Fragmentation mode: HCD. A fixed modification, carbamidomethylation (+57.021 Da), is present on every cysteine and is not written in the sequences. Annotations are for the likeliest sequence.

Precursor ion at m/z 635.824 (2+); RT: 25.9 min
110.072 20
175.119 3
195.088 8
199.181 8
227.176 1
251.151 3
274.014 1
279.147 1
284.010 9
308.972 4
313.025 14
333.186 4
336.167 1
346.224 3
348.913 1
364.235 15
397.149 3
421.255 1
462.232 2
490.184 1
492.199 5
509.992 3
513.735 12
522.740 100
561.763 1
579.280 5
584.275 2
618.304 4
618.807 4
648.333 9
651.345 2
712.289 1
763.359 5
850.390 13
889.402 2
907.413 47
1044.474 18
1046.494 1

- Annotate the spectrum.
  y1 (175.119), y3 (333.186), y4 (462.232), y6 (648.333), y7 (763.359), y8 (850.390), y9 (907.413), y10 (1044.474), y10^2+ (522.740), y11^2+ (579.280), b2 (227.176), b3 (364.235), b4 (421.255), y9-H2O (889.402), y10-H2O^2+ (513.735), b3-H2O (346.224), a2 (199.181), internal HG (195.088), internal IH (251.151), internal HGSD (397.149), imm. H (110.072)

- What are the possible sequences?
  LIHGSDSVESAR 0.99

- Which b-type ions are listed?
  b2, b3 and b4.

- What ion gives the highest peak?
  m/z 522.740 = y10^2+; the last 10 residues (HGSDSVESAR), charge 2+.